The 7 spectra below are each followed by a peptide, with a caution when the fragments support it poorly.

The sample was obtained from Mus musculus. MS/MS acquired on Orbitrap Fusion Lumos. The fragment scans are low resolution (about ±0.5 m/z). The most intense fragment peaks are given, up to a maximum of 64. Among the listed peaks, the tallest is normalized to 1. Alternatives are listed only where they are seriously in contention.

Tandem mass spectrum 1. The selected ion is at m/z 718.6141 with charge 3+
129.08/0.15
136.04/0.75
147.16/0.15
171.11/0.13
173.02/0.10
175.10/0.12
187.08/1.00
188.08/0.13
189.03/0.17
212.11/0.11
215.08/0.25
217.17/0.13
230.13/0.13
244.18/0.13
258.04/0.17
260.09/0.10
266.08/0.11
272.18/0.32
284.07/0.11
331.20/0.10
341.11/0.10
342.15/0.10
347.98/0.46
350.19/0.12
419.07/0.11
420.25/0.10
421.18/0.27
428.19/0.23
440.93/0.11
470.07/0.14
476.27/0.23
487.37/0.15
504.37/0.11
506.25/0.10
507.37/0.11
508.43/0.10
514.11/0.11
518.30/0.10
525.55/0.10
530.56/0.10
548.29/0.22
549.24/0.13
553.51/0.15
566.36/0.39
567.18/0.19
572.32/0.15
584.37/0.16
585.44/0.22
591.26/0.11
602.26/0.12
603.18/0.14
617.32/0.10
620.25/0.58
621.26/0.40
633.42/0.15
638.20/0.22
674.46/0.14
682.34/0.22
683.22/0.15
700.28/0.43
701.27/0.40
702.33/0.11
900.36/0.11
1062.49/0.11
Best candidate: no confident match

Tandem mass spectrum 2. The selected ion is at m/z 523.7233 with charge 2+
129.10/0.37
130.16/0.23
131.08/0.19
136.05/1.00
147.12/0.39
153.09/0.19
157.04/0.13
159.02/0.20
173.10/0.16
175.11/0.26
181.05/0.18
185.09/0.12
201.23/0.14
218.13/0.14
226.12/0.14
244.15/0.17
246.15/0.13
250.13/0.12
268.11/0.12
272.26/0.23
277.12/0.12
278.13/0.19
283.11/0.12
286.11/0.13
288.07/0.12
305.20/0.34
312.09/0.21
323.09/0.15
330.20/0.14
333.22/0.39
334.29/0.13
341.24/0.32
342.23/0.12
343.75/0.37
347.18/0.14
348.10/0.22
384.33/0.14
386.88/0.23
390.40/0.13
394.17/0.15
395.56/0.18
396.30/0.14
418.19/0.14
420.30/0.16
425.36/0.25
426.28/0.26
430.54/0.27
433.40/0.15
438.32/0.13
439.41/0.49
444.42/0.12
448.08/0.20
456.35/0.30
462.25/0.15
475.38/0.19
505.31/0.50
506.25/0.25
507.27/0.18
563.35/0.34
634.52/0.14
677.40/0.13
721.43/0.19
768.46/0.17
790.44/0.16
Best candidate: ASS[Phospho]SESLSAK (more likely than not); alternatively ASSS[Phospho]ESLSAK (less likely)
Same sequence; the site is what is uncertain.
Taxon: Mus musculus
Fragment matches, assuming the first: 129.10 y1-18, 147.12 y1, 159.02 b2, 218.13 y2, 305.20 y3, 418.19 y4, 439.41 y9-98^2, 505.31 y5, 634.52 y6, 721.43 y7, 790.44 y8-98

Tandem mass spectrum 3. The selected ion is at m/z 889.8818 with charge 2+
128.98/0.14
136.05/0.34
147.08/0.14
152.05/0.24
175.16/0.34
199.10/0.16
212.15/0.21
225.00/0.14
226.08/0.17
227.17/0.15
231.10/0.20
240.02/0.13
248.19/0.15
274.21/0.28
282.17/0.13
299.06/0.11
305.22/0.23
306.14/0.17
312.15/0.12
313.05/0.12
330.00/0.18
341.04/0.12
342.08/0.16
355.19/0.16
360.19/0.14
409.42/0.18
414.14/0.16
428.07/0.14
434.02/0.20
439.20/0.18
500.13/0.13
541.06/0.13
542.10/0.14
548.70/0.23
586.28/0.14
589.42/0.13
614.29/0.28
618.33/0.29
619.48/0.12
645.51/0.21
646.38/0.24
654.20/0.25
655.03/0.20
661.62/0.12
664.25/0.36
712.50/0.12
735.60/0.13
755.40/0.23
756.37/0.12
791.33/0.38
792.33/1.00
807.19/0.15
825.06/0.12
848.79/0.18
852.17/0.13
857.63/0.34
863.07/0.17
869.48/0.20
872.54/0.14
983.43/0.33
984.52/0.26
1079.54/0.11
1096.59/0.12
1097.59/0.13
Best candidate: unidentified

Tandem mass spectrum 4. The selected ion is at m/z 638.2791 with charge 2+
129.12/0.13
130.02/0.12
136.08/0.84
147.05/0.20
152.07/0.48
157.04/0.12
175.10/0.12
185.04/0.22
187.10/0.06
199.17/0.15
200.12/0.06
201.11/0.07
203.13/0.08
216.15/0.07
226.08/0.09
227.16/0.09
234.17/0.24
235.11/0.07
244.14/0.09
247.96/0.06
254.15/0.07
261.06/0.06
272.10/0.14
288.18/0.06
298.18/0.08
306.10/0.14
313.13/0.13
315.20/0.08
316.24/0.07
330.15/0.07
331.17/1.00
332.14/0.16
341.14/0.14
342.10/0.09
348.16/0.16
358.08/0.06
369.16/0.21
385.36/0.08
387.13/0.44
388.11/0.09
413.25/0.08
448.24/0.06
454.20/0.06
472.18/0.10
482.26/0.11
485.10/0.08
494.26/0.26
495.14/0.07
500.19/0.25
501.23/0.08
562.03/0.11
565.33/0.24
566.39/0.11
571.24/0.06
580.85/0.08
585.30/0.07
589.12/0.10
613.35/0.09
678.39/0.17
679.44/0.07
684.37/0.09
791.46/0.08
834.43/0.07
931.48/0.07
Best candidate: SDS[Phospho]DLIAYPSK (highly likely); alternatively S[Phospho]DSDLIAYPSK (less likely)
Same sequence; the site is what is uncertain.
Calculated mass: 1274.5432 Da
Taxon: Mus musculus
Stretches of unproven order: S1-D2, S3-D4
Fragment matches, assuming the first: 129.12 y1-18, 136.08 imm(Y), 147.05 y1, 175.10 a2, 185.04 b2-18, 203.13 b2, 216.15 y2-18, 234.17 y2, 272.10 b3-98, 331.17 y3, 387.13 b4-98, 388.11 b4-98+i, 485.10 b4, 494.26 y4, 495.14 y4+i, 500.19 b5-98, 501.23 b5-98+i, 565.33 y5, 566.39 y5+i, 613.35 b6-98, 678.39 y6, 679.44 y6+i, 684.37 b7-98, 791.46 y7

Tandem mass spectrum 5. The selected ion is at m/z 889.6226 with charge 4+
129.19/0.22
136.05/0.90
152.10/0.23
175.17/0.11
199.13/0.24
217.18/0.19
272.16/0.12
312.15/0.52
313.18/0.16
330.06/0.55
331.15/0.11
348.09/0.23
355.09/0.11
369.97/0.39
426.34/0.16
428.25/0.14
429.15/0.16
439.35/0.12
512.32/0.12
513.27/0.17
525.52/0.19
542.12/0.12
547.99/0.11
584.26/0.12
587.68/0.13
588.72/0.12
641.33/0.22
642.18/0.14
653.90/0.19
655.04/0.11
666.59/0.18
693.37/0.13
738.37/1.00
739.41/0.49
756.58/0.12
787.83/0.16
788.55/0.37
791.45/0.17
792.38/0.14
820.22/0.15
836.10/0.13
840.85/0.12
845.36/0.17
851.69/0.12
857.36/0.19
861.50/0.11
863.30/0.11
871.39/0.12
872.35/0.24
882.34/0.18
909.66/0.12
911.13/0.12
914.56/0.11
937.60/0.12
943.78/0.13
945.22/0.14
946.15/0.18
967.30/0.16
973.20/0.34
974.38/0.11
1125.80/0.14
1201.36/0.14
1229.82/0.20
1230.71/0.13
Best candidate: unidentified

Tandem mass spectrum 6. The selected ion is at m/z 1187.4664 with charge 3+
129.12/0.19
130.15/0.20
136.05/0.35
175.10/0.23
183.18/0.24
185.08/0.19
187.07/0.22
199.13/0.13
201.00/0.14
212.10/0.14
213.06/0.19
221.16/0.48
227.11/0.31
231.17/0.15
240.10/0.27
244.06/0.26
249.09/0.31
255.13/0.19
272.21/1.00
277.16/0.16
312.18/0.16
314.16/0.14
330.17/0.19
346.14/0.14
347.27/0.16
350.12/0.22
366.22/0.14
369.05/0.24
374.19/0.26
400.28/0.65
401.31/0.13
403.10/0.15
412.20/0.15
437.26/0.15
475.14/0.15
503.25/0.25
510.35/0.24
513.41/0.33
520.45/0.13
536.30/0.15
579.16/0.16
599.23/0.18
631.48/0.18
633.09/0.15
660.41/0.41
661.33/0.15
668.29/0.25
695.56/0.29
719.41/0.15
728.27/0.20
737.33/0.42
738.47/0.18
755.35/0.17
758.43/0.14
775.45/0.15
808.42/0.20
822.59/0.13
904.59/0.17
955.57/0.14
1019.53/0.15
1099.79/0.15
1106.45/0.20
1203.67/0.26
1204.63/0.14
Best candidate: unidentified

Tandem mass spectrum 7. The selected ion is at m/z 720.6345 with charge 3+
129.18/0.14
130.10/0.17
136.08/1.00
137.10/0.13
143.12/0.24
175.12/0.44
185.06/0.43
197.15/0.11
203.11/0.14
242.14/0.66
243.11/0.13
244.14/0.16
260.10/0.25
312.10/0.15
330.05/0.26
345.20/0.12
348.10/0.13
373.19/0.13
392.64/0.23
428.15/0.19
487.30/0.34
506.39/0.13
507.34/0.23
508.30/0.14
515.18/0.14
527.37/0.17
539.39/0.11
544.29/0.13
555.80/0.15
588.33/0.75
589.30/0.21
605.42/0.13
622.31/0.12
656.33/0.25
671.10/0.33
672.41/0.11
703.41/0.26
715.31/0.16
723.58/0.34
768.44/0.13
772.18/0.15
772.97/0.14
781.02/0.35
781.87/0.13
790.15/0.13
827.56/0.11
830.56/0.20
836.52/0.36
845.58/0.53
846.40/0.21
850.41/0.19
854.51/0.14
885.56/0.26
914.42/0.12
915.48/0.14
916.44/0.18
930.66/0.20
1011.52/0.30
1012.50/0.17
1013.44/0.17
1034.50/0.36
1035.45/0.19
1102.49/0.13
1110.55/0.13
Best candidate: DSGLEDGRES[Phospho]PSFDTPSQR (almost certain)
Calculated mass: 2158.8804 Da
Taxon: Mus musculus
Stretches of unproven order: D1-S2, E5-S10, P11-S12, P16-Q18
Fragment matches: 175.12 y1, 185.06 b2-18, 203.11 b2, 242.14 b3-18, 244.14 y4^2, 260.10 b3, 345.20 a4, 373.19 b4, 487.30 y4, 588.33 y5, 703.41 y6, 723.58 y13-98^2, 781.02 y14-98^2, 845.58 y15-98^2, 850.41 y7, 930.66 y17-98^2, 1034.50 y9, 1035.45 y9+i